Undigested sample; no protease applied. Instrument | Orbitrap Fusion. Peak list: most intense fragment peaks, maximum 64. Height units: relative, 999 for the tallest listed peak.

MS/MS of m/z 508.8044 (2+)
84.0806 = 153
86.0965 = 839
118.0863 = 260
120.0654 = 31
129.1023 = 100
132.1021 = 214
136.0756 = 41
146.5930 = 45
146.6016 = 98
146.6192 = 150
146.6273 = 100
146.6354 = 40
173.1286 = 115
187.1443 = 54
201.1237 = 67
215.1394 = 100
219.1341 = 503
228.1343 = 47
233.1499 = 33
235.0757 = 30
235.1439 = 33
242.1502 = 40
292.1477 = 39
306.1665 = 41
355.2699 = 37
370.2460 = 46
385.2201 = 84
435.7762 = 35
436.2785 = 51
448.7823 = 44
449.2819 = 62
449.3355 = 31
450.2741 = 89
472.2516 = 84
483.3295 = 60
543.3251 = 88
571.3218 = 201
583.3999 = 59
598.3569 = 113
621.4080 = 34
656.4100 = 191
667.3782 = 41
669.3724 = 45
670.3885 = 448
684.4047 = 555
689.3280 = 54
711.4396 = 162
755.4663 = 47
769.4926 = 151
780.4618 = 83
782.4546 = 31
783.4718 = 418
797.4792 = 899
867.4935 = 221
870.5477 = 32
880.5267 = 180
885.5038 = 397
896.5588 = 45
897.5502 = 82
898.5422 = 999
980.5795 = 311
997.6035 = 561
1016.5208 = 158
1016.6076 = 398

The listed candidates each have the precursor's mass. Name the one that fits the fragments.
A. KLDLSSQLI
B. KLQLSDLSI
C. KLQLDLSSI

C: KLQLDLSSI. The counts of b and y ions that match are 2 for A, 5 for B and 8 for C.

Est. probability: 0.99
Interpreted peaks:
84.0806	imm(K-NH3)
86.0965	imm(L/I)
132.1021	y1
201.1237	y2-H2O
219.1341	y2
306.1665	y3
370.2460	b3
483.3295	b4
598.3569	b5
711.4396	b6
780.4618	b7-H2O
867.4935	b8-H2O
885.5038	b8